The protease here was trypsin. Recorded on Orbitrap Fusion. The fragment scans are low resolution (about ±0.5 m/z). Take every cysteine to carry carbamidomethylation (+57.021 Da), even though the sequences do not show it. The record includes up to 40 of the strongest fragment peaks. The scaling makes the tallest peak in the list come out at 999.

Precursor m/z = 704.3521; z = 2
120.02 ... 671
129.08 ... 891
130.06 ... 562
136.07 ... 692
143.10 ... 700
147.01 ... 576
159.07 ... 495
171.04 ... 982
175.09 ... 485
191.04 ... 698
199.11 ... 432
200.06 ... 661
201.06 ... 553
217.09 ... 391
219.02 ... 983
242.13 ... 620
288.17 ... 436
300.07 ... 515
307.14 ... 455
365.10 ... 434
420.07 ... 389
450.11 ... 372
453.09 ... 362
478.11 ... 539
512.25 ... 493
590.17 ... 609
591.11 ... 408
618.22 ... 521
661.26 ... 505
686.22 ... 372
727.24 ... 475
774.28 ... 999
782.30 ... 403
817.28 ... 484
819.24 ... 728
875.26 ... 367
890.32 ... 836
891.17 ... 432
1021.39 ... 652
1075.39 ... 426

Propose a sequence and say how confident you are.
* VASEMASAAGLLCK - 0.99

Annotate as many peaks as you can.
143.10 = a2, 147.01 = y1, 171.04 = b2, 307.14 = y2, 420.07 = y3, 590.17 = y5, 661.26 = y6, 819.24 = y8, 875.26 = b10, 890.32 = y9, 891.17 = y9 13C, 1021.39 = y10